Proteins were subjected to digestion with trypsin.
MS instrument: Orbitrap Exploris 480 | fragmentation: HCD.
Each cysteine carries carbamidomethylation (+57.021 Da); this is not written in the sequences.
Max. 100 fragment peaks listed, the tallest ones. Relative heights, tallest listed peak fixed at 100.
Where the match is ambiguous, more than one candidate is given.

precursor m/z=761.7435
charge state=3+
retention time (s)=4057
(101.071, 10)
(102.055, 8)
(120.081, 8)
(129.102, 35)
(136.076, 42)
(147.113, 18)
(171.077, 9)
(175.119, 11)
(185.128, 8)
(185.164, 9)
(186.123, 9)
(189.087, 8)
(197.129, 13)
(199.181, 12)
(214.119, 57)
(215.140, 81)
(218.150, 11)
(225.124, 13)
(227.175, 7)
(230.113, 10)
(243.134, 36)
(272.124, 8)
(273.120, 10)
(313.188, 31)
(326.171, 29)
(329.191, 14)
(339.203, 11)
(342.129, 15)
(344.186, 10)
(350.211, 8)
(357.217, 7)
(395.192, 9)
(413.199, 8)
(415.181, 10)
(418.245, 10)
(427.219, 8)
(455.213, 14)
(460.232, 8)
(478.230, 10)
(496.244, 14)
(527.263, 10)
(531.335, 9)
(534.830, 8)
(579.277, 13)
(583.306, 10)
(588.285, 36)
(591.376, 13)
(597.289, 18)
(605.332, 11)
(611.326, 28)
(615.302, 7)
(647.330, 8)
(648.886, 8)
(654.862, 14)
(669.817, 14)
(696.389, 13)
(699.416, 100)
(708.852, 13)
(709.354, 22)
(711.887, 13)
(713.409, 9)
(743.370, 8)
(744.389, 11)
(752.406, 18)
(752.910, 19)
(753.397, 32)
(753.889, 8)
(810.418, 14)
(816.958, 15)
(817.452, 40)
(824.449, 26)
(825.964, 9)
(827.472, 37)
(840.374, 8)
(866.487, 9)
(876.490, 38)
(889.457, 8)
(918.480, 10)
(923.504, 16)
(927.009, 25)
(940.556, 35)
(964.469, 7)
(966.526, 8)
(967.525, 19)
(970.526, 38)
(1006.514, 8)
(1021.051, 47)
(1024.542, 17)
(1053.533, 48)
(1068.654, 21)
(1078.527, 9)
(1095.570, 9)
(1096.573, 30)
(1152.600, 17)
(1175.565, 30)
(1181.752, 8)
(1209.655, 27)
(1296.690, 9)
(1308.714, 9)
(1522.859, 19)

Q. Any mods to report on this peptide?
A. No, nothing to report.

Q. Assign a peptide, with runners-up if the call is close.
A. ELTSTTQPEDIKLQPAIAATR - confident

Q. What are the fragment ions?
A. immonium Q 101.071; a1 102.055; internal-TS-H2O 171.077; y1 175.119; internal-AI 185.128; internal-TS 189.087; a2 215.140; b2-H2O 225.124; internal-TQ 230.113; b2 243.134; b3-H2O 326.171; y3-H2O 329.191; internal-LQP 339.203; internal-PED 342.129; b3 344.186; y7 2+ 350.211; b4-H2O 413.199; y4 418.245; internal-PEDI 455.213; y10 2+ 534.830; internal-PEDIK 583.306; y11 2+ 591.376; b6-H2O 615.302; y12 2+ 648.886; internal-PEDIKL 696.389; y7 699.416; y13 2+ 713.409; y15-H2O 2+ 816.958; y15-NH3 2+ 817.452; y15 2+ 825.964; y8 827.472; y16 2+ 876.490; y17 2+ 927.009; y9 940.556; y18 2+ 970.526; y19 2+ 1021.051; y10 1068.654; y11 1181.752; y14 1522.859

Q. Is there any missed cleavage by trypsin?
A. 1 skipped, after K12.

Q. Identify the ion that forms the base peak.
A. At m/z 699.416: y7, corresponding to the last 7 residues (PAIAATR), charge 1+.